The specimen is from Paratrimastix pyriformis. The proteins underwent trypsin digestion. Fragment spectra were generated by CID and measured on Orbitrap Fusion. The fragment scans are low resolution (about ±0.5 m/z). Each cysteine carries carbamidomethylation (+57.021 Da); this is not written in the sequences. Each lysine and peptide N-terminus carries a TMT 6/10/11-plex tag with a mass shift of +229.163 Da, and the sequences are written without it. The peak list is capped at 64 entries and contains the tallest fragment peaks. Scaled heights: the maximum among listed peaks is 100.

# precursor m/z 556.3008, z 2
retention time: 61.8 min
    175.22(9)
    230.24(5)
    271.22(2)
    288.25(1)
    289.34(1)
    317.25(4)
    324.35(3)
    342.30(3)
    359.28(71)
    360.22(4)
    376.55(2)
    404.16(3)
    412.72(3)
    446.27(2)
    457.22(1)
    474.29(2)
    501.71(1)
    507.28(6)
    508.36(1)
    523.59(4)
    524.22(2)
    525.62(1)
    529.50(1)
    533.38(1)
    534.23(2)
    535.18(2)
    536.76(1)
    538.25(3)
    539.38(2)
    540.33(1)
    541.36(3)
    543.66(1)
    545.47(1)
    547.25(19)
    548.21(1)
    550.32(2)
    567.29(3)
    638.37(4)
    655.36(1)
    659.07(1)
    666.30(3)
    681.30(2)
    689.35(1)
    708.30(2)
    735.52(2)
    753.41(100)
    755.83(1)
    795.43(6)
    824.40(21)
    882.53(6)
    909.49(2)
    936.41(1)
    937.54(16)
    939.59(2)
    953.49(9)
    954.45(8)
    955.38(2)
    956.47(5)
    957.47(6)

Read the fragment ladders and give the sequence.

Precursor record: m/z 556.3008 | charge 2+ | neutral mass 1110.587 Da.

y series, reading in from the C-terminus, initial value water plus a proton (19.018):
y1 175.22: +156.20 = R
y3 359.28: +184.06 = a gap that could be A + L/I, or P + S
y(n) 708.30: +349.02 = a gap that could be W + Y
y(n) 795.43: +87.13 = S
Difference between MH+ and the last y ion: 316.16 = S with the terminal +229.16

b ions read from the N-terminal end; the starting point is a proton (1.007):
b1 317.25: +316.24 = S with the terminal +229.16
b2 404.16: +86.91 = S
b3 567.29: +163.13 = Y
b4 638.37: +71.08 = A
b5 753.41: +115.04 = D
b6 824.40: +70.99 = A
b7 937.54: +113.14 = L/I
The last b ion falls 156.04 short of MH+ minus water, which corresponds to R

Answer: the peptide is SSYADALR, with calculated mass 1110.587 Da. These steps cannot tell L from I.

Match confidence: high
Fragment matches:
mz,ion
175.22,y1
317.25,b1
342.30,y3-NH3
359.28,y3
360.22,y3 isotope
404.16,b2
547.25,p-H2O++
567.29,b3
638.37,b4
708.30,y6
753.41,b5
795.43,y7
824.40,b6
937.54,b7